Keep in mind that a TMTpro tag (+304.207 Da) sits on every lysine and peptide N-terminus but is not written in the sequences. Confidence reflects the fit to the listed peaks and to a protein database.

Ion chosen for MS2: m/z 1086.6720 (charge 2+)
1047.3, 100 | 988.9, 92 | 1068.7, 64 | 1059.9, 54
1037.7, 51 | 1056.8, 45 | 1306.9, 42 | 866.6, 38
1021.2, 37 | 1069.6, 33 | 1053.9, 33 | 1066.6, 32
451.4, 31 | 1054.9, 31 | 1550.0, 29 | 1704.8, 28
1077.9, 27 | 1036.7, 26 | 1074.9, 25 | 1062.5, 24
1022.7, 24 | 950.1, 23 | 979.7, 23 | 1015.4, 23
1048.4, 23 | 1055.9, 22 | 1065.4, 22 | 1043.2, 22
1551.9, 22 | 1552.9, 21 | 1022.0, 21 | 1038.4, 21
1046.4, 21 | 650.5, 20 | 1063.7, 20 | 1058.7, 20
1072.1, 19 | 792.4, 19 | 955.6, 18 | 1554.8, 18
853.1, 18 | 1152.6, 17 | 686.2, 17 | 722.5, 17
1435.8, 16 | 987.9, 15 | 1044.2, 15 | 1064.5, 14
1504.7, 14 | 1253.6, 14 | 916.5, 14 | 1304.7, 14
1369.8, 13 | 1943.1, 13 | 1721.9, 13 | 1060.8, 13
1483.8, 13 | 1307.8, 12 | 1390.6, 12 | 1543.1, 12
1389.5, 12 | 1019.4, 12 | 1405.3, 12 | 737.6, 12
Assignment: KIEVLDSLQSK
How sure: 90%
Also possible: none
PTMs: only the fixed ones
Elemental formula: C79[13C]21H173N17[15N]6O28
Precursor error: -2.4 ppm
Bond coverage: 4 of 10
Protein's organism: Homo sapiens
Order not fixed by the main ion series: I2-E3, V4-D6, S7-S10
Fragment matches:
1047.3, 100 (unassigned) | 988.9, 92 (unassigned) | 1068.7, 64 (unassigned) | 1059.9, 54 (unassigned)
1037.7, 51 (unassigned) | 1056.8, 45 (unassigned) | 1306.9, 42 (b6) | 866.6, 38 (y5)
1021.2, 37 (unassigned) | 1069.6, 33 (unassigned) | 1053.9, 33 (unassigned) | 1066.6, 32 (unassigned)
451.4, 31 (y1) | 1054.9, 31 (unassigned) | 1550.0, 29 (unassigned) | 1704.8, 28 (unassigned)
1077.9, 27 (parent-H2O²⁺) | 1036.7, 26 (unassigned) | 1074.9, 25 (unassigned) | 1062.5, 24 (unassigned)
1022.7, 24 (unassigned) | 950.1, 23 (unassigned) | 979.7, 23 (b3) | 1015.4, 23 (unassigned)
1048.4, 23 (unassigned) | 1055.9, 22 (unassigned) | 1065.4, 22 (unassigned) | 1043.2, 22 (unassigned)
1551.9, 22 (unassigned) | 1552.9, 21 (unassigned) | 1022.0, 21 (unassigned) | 1038.4, 21 (unassigned)
1046.4, 21 (unassigned) | 650.5, 20 (unassigned) | 1063.7, 20 (unassigned) | 1058.7, 20 (unassigned)
1072.1, 19 (unassigned) | 792.4, 19 (unassigned) | 955.6, 18 (unassigned) | 1554.8, 18 (unassigned)
853.1, 18 (unassigned) | 1152.6, 17 (unassigned) | 686.2, 17 (unassigned) | 722.5, 17 (unassigned)
1435.8, 16 (y10) | 987.9, 15 (unassigned) | 1044.2, 15 (unassigned) | 1064.5, 14 (unassigned)
1504.7, 14 (unassigned) | 1253.6, 14 (unassigned) | 916.5, 14 (unassigned) | 1304.7, 14 (y9-H2O)
1369.8, 13 (unassigned) | 1943.1, 13 (unassigned) | 1721.9, 13 (b10) | 1060.8, 13 (unassigned)
1483.8, 13 (unassigned) | 1307.8, 12 (b6 13C) | 1390.6, 12 (unassigned) | 1543.1, 12 (unassigned)
1389.5, 12 (unassigned) | 1019.4, 12 (unassigned) | 1405.3, 12 (unassigned) | 737.6, 12 (b1)

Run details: The sample was obtained from Homo sapiens. Recorded for this sample: strain: HEK293T; material: cultured cells; extract: AHA-labelled newly synthesized proteins, streptavidin enrichment. The protease used was trypsin. Instrument: Orbitrap Fusion Lumos (fragmentation by CID). Expect fragment mass errors of up to 0.5 m/z.